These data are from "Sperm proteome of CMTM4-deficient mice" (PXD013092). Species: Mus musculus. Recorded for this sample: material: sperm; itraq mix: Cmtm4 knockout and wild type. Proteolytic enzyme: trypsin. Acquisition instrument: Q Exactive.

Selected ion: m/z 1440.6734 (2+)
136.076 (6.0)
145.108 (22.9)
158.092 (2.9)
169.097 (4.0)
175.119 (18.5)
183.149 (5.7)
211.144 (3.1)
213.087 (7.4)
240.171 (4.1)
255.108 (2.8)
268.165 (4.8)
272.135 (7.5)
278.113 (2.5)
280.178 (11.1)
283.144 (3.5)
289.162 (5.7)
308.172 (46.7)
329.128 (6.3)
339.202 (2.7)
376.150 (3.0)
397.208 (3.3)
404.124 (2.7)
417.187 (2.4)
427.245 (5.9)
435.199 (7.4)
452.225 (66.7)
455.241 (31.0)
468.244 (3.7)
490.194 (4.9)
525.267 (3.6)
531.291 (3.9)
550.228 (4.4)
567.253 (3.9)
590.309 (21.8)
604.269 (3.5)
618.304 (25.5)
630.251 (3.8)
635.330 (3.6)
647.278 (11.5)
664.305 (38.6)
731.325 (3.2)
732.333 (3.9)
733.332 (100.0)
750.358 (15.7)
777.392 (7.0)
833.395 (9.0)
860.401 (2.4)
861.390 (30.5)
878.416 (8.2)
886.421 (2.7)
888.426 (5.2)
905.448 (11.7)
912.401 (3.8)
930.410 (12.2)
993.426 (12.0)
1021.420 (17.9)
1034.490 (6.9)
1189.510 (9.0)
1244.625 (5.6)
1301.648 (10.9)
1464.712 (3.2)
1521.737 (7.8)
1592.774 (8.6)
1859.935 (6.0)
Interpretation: [iTRAQ4plex]-YFYDQC[Carbamidomethyl]PAVAGYGPIEQLPDYNR, probability 99%
Modified residues: an iTRAQ 4-plex tag on the N-terminus and carbamidomethylation on C6 | Monoisotopic mass: 2879.3347 Da | Error: -0.8 ppm | Backbone bonds with an ion: 20 of 22 | From protein: Cytochrome b-c1 complex subunit 1, mitochondrial (Uqcrc1, Q9CZ13) | Residues: 448-470 | Organism: Mus musculus | Measured neutral mass: 2879.332 Da
Explained peaks: 733.33 b4, 452.23 y3, 308.17 b1, 664.31 y5, 455.24 b2, 861.39 b5, 618.30 b3, 145.11 tag ion, 590.31 a3, 175.12 y1, 1021.42 b6, 993.43 a6, 905.45 y7, 647.28 y5-NH3, 280.18 a1, 1301.65 y11, 833.40 a5, 1189.51 b8, 1592.77 y14, 1521.74 y13, 272.14 y2-NH3, 213.09 internal-PD, 435.20 y3-NH3, 777.39 y6, 1034.49 y8, 329.13 internal-C[Carbamidomethyl]PA, 136.08 Y immonium, 1859.94 y17, 427.25 a2, 183.15 internal-PI-CO, 289.16 y2, 1244.63 y10, 888.43 y7-NH3, 490.19 internal-PDYN, 268.17 internal-PAV, 550.23 y4-NH3, 169.10 internal-PA, 567.25 y4, 468.24 internal-PIEQ, 397.21 internal-GPIE, 1464.71 y12, 211.14 internal-PI, 376.15 internal-PDY, 158.09 y1-NH3, 339.20 internal-QLP, 404.12 internal-DQC[Carbamidomethyl], 278.11 internal-YN